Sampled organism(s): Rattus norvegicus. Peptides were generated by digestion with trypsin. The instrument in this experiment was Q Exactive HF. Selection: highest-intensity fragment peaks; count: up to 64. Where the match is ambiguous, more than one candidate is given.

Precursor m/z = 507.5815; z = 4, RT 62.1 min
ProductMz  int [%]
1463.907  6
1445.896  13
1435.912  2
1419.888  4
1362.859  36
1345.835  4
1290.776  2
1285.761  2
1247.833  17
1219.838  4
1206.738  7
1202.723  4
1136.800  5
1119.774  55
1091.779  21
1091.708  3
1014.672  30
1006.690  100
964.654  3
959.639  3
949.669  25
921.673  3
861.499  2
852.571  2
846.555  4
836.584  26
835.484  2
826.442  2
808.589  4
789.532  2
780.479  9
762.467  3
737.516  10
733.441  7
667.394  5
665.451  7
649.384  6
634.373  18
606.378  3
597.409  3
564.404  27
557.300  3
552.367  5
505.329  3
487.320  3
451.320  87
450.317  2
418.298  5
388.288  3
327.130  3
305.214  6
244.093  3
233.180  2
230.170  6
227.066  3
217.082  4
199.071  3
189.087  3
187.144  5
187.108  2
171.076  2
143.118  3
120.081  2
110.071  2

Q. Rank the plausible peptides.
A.
1. (tmtpro)-K(tmtpro)VLGLQDTIK(tmtpro) | high

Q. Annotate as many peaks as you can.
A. 189.087 int(DT-CO), 199.071 int(DT-H2O), 217.082 int(DT), 244.093 int(QD), 305.214 tag ion, 451.320 y1, 564.404 y2, 665.451 y3, 737.516 b1, 762.467 y4-H2O, 780.479 y4, 808.589 a2, 836.584 b2, 921.673 a3, 949.669 b3, 1006.690 b4, 1091.779 a5, 1119.774 b5, 1219.838 a6, 1247.833 b6, 1345.835 b7-NH3, 1362.859 b7, 1435.912 a8, 1445.896 b8-H2O, 1463.907 b8

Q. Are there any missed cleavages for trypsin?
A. 1 left uncut: after K1.

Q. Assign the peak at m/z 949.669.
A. m/z: 949.669 | Ion: b3 | Description: the first 3 residues (KVL), charge 1+

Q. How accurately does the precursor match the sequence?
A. m/z calculated: 507.5816. Resulting error: -0.1 ppm.

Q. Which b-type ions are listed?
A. b1, b2, b3, b4, b5, b6, b7 and b8.